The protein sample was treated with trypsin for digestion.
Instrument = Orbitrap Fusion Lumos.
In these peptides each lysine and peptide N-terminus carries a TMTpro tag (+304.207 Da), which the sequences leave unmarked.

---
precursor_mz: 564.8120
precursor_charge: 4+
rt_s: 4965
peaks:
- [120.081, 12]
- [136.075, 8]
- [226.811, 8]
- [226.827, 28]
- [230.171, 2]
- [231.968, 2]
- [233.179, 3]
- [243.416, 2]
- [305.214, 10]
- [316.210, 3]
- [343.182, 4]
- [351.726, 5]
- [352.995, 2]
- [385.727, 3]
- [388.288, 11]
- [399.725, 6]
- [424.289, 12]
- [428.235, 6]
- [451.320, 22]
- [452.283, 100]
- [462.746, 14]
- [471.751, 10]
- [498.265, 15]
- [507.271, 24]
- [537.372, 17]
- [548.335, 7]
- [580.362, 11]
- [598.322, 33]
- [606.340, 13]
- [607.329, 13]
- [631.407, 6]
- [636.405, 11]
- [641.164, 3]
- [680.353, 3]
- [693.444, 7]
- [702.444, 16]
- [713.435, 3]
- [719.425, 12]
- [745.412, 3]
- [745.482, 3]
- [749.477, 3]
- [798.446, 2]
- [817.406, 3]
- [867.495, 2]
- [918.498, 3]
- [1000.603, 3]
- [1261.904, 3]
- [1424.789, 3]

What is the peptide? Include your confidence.
HENLGSALSYMLANK - 99%

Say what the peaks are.
598.32: b9-H2O²⁺
507.27: b7²⁺
451.32: y1
498.27: b7-H2O²⁺
462.75: b6-H2O²⁺
607.33: b9²⁺
636.41: y3
471.75: b6²⁺
305.21: cleaved tag
136.08: imm. Y
548.34: y2-NH3
428.24: b5²⁺
399.73: b4²⁺
343.18: b3²⁺
749.48: y4
680.35: b10-NH3²⁺
798.45: b4

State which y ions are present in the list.
y1, y3 and y4.

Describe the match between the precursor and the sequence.
Theoretical m/z = 564.8130, thus error = -1.8 ppm.

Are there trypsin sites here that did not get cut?
Zero missed sites.

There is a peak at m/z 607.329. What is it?
The peak at m/z 607.329 belongs to b9²⁺, i.e. the first 9 residues (HENLGSALS), charge 2+.